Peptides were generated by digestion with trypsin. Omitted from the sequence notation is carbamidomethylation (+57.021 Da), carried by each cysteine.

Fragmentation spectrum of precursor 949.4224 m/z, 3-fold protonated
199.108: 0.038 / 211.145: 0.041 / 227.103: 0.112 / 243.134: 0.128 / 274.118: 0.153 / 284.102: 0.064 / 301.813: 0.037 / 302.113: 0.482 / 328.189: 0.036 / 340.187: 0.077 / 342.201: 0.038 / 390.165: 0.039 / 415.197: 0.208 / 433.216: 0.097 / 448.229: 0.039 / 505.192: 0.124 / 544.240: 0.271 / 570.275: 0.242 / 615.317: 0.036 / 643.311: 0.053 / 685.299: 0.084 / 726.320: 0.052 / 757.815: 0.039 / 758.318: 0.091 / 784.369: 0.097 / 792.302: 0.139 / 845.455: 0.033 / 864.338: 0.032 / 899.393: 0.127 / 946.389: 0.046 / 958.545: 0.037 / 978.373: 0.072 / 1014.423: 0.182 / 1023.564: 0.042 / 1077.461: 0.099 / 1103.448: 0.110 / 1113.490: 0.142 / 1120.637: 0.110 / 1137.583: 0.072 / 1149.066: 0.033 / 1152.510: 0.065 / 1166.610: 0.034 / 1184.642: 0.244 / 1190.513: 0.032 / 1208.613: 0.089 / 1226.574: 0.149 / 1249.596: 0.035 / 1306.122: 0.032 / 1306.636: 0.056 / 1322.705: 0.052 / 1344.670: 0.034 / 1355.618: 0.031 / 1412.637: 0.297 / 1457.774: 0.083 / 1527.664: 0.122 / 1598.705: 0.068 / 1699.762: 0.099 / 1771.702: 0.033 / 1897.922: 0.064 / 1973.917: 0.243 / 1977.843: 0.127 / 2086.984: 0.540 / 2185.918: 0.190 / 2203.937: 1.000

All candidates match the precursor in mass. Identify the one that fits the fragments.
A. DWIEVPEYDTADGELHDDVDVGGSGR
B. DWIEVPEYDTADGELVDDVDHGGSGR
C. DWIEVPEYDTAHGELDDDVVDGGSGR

DWIEVPEYDTADGELVDDVDHGGSGR, candidate B.

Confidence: 99%
Fragment assignments: int PE-CO at 199.108, int PE at 227.103, int IE at 243.134, a2+ at 274.118, b2-H2O+ at 284.102, b2+ at 302.113, int LVD at 328.189, int IEV at 342.201, int PEY at 390.165, b3+ at 415.197, y5+ at 433.216, int PEYD at 505.192, b4+ at 544.240, y6+ at 570.275, a5+ at 615.317, b5+ at 643.311, y7+ at 685.299, y8+ at 784.369, y9+ at 899.393, y10+ at 1014.423, y11+ at 1113.490, y12+ at 1226.574, y13+ at 1355.618, y14+ at 1412.637, y15+ at 1527.664, y16+ at 1598.705, y17+ at 1699.762, y19+ at 1977.843, y21-H2O+ at 2185.918, y21+ at 2203.937